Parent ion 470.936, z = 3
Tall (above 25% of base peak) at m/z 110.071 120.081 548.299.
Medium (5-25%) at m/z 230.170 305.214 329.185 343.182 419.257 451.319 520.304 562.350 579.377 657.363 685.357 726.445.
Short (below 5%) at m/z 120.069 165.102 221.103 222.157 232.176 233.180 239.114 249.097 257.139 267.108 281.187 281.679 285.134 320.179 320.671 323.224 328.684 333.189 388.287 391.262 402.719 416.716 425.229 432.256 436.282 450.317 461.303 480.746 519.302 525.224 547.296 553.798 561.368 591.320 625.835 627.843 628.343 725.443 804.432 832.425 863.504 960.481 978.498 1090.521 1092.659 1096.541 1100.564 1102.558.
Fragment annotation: 110.071: imm(H) | 120.081: imm(F) | 257.139: internal HF-28 | 281.679: y2-17^2+ | 285.134: internal HF | 305.214: whole tag | 343.182: b4^2+ | 416.716: b5^2+ | 432.256: y4^2+ | 451.319: y1 | 480.746: b6^2+ | 520.304: a3 | 548.299: b3 | 561.368: y2-18 | 562.350: y2-17 | 579.377: y2 | 657.363: a4 | 685.357: b4 | 726.445: y3 | 804.432: a5 | 832.425: b5 | 863.504: y4 | 960.481: b6
Likeliest peptide: (+304.21)-DGAHFQK(+304.21) (0.90)
Mods: a TMTpro tag on the N-terminus and a TMTpro tag on K7 | Chemical formula: C51[13C]14H101N13[15N]4O17 | Calculated mass: 1409.7912 Da | Bond coverage: 4 of 6 | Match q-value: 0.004 | Protein match: Intraflagellar transport protein 27 homolog (IFT27, Q9BW83) | Location: 28-34 | Measured neutral mass: 1409.786 Da | Peptide ends: one end was not made by the enzyme | Stretches of unproven order: D1-A3

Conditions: Species: Homo sapiens. Proteins were subjected to digestion with trypsin. Spectra were recorded on Orbitrap Exploris 480 using HCD fragmentation.